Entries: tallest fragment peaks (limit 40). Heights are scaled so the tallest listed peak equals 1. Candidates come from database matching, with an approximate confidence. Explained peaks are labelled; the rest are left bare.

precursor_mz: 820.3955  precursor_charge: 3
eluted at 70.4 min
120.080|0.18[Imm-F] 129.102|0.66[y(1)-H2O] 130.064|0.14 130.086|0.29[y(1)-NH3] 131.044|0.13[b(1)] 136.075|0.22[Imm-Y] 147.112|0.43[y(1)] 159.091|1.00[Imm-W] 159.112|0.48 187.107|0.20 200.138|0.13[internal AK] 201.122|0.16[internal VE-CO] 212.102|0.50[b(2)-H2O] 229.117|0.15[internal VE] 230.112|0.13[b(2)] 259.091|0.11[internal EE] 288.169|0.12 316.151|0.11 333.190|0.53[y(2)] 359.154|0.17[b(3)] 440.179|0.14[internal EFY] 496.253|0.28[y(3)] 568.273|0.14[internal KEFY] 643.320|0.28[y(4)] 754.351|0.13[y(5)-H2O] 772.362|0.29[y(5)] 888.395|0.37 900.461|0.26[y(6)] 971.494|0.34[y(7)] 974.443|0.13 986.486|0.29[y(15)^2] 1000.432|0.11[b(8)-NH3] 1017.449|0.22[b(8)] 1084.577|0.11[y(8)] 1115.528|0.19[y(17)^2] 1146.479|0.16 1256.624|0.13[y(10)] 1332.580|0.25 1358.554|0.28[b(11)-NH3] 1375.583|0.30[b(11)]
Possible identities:
1. (+43.01)-SVEEPREFWGDIAKEFYWK: near certain
Chemical formula: C116H159N27O33; Mass error: +2.2 ppm; Backbone bonds with an ion: 14 of 18; Precursor neutral mass: 2458.165 Da

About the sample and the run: In terms of species, the sample is from Homo sapiens. Sample details: clinical group: histologically normal; time: fetal; material: testis; extract: basic reversed-phase peptide fractionation; method: basic reversed-phase fractionation, LTQ Orbitrap Elite; fraction: 24. The peptides result from digestion with trypsin. Fragmentation method: HCD.